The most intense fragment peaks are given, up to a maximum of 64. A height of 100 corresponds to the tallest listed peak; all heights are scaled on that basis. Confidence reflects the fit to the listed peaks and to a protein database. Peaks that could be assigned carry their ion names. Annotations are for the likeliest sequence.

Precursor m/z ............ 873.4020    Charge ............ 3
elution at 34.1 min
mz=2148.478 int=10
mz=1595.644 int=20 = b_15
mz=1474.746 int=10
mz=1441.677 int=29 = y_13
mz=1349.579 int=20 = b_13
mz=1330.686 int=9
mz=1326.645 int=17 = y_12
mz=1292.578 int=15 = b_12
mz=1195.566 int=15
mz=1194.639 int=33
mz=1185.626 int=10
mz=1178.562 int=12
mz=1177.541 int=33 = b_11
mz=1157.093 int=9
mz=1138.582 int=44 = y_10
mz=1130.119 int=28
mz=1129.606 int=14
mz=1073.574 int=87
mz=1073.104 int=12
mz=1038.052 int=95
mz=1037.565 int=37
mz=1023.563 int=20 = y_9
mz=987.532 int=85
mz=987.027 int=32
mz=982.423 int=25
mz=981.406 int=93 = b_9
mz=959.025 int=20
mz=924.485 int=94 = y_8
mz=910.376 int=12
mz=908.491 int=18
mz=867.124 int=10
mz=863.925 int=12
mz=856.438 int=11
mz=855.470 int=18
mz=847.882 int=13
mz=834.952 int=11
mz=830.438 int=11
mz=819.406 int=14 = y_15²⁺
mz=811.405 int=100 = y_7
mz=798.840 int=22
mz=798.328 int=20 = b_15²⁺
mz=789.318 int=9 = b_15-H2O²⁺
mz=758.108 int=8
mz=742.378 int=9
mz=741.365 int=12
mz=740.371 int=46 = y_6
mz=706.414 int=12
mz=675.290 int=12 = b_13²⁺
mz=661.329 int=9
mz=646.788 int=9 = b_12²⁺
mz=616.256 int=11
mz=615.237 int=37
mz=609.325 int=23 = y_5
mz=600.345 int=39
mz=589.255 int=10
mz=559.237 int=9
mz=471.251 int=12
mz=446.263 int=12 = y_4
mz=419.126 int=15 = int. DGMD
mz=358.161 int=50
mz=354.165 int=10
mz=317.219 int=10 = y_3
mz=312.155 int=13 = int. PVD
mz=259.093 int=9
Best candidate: ASAYDMRGEPVDGMDVLAMYEAVK
Conf.: very strong
Modified residues: none; Precursor error: -0.8 ppm; Share of listed intensity explained: 42%; Bond coverage: 12 of 23; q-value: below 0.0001; Source protein: Pyruvate dehydrogenase E1 component subunit alpha (pdhA, Q1D8Y8); Taxon: Myxococcus xanthus; Neutral mass: 2617.184 Da

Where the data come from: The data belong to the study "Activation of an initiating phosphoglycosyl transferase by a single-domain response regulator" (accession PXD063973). Taxon: Myxococcus xanthus DK 1622. Sample details: strain: DK1622 background; material: cells. Proteins were subjected to digestion with trypsin. MS instrument: Orbitrap Exploris 480 | fragmentation: HCD.